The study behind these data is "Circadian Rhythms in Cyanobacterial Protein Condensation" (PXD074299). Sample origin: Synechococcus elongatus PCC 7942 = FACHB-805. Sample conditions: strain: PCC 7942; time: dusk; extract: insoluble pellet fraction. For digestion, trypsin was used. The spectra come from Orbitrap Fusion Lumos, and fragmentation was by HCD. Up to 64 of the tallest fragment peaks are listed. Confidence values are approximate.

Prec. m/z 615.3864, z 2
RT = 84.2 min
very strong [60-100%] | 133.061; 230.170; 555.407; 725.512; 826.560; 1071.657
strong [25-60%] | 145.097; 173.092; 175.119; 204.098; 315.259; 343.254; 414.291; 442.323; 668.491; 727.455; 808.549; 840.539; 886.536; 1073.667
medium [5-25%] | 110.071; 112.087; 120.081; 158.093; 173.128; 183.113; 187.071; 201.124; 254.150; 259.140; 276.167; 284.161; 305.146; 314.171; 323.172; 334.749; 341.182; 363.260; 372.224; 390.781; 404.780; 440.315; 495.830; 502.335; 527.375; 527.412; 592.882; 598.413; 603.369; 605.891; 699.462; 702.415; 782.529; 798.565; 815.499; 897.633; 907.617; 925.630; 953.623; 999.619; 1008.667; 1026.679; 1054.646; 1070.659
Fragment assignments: 133.061 is y1 +N; 204.098 is y2 +A; 305.146 is y3 +T; 343.254 is b1 +[TMT6plex]-L; 442.323 is b2 +V; 555.407 is b3 +I; 668.491 is b4 +L; 725.512 is b5 +G; 826.560 is b6 +T; 925.630 is b7 +V; 1026.679 is b8 +T; 187.071 is y2-NH3; 808.549 is b6-H2O; 907.617 is b7-H2O; 1008.667 is b8-H2O; 315.259 is a1; 527.412 is a3; 798.565 is a6; 897.633 is a7; 145.097 is int TA-CO; 173.092 is int TA; 173.128 is int TV-CO; 183.113 is int TV-H2O; 201.124 is int TV; 230.170 is intact tag
Peptide matches:
- [TMT6plex]-LVILGTVTAN (99%)
Modified residues: a TMT 6/10/11-plex tag on the N-terminus | Chemical formula: C53[13C]4H101N12[15N]O16 | Theoretical neutral mass: 1228.7594 Da | Share of listed intensity explained: 56% | Bonds covered: 9 of 9 | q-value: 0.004 | Precursor neutral mass: 1228.758 Da | Cleavage: one end was not made by the enzyme | Stretches of unproven order: none